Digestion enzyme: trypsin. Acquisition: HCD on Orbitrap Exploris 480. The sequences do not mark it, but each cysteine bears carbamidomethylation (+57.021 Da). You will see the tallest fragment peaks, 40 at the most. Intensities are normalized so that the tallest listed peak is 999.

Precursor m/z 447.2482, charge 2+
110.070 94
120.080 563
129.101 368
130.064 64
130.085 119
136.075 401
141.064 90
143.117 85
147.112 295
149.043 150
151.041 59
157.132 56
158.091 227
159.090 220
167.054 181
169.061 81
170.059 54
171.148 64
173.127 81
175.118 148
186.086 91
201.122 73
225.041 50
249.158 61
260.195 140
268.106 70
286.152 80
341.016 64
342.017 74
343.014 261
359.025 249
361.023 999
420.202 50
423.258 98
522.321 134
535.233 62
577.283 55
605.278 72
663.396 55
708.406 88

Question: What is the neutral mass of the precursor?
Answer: A neutral mass of 892.482 Da follows from (m/z − 1.00728) × 2.

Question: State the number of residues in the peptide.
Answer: Length: 7 residues.

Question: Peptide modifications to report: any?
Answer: Negative.

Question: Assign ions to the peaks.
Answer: y1-H2O 129.101, y1-NH3 130.085, Imm-Y 136.075, y1 147.112, a2 158.091, Imm-W 159.090, b2-NH3 169.061, b2 186.086, y2 260.195, y3 423.258, y4 522.321, y5 708.406

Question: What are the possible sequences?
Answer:
* NAWVYLK, 99%

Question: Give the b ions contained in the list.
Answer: b2.

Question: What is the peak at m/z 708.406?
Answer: That peak, m/z 708.406, is y5: the last 5 residues (WVYLK), charge 1+.